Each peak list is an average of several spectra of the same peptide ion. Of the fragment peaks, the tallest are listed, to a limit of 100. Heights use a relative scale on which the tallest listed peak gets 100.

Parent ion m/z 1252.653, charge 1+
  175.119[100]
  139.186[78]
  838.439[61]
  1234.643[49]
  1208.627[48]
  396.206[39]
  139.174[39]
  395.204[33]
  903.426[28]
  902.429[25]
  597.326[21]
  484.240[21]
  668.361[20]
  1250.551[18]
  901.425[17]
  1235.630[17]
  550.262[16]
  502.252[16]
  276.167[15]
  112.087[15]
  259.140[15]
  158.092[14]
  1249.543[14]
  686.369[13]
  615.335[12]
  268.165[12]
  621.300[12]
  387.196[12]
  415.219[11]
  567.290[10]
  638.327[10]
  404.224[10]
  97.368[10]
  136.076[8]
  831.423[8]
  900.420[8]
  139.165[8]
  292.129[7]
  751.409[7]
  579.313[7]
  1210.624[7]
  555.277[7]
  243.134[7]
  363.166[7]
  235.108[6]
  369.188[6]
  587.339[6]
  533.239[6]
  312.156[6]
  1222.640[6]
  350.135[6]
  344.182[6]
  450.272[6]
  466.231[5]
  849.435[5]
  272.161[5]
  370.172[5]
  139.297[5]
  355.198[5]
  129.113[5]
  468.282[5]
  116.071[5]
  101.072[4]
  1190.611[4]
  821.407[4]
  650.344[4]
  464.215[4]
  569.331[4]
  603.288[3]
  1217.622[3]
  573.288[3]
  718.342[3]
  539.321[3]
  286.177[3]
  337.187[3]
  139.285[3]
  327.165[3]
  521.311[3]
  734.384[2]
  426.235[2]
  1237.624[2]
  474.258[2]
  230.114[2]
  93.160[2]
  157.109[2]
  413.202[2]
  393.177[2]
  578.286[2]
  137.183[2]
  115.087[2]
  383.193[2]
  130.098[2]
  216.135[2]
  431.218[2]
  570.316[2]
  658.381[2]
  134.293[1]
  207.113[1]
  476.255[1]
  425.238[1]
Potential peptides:
- ATLESIAYQTR (confidence 0.99)
PTMs: none
Calculated mass: 1251.6459 Da
Bonds covered: 8 of 10
Protein match: Glycerol kinase (glpK, P0A6F3)
Location: 380-390
Species: Escherichia coli
Peak annotations: 101.072 is imm Q | 112.087 is imm R-NH3 | 129.113 is imm R | 136.076 is imm Y | 157.109 is y1-H2O | 175.119 is y1 | 272.161 is internal SIA | 276.167 is y2 | 286.177 is b3 | 344.182 is internal TLE | 363.166 is internal AYQ | 393.177 is internal YQT | 404.224 is y3 | 415.219 is b4 | 431.218 is internal TLES | 464.215 is internal AYQT | 474.258 is a5 | 476.255 is internal IAYQ | 484.240 is b5-H2O | 502.252 is b5 | 567.290 is y4 | 587.339 is a6 | 597.326 is b6-H2O | 615.335 is b6 | 621.300 is y5-NH3 | 638.327 is y5 | 658.381 is a7 | 668.361 is b7-H2O | 686.369 is b7 | 734.384 is y6-NH3 | 751.409 is y6 | 821.407 is y7-NH3 | 831.423 is b8-H2O | 838.439 is y7 | 849.435 is b8 | 1234.643 is parent-H2O | 1235.630 is parent-NH3

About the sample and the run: Sample organism: Escherichia coli. Fragmentation was done with HCD.